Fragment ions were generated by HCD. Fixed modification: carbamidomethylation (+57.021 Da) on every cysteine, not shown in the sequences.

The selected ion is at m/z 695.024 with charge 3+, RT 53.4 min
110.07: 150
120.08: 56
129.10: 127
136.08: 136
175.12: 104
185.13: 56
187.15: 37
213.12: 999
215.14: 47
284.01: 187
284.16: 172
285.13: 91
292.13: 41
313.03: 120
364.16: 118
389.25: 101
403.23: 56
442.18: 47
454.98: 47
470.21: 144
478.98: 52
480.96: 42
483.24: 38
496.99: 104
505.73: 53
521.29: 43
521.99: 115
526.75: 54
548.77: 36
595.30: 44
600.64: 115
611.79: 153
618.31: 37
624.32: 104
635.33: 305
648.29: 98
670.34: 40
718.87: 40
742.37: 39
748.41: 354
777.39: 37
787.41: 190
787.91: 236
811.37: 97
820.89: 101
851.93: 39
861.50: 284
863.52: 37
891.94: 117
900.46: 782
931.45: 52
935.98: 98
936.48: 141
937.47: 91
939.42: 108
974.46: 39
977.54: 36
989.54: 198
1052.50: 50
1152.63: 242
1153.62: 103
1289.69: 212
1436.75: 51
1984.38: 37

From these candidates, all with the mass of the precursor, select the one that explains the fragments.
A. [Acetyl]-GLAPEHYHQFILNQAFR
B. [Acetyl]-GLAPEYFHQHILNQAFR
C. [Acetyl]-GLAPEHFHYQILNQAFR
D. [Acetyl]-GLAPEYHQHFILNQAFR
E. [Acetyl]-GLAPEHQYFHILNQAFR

C: [Acetyl]-GLAPEHFHYQILNQAFR. Count of matched b and y ions: 14 for A, 12 for B, 18 for C, 12 for D and 14 for E.

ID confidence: 99%
Explained peaks: [(110.07, "Imm-H"), (120.08, "Imm-F"), (136.08, "Imm-Y"), (175.12, "y1"), (185.13, "a2"), (213.12, "b2"), (284.16, "b3"), (285.13, "internal-HF"), (292.13, "internal-YQ"), (364.16, "internal-PEH"), (521.29, "y4"), (600.64, "y14^3"), (611.79, "b10^2"), (618.31, "y5-NH3"), (624.32, "y15^3"), (635.33, "y5"), (648.29, "internal-PEHFH"), (718.87, "y11^2"), (748.41, "y6"), (787.41, "y12^2"), (787.91, "y12^2 isotope"), (851.93, "y13^2"), (861.50, "y7"), (891.94, "y14-NH3^2"), (900.46, "y14^2"), (931.45, "b8"), (935.98, "y15^2"), (936.48, "y15^2 isotope"), (989.54, "y8"), (1152.63, "y9"), (1289.69, "y10"), (1436.75, "y11")]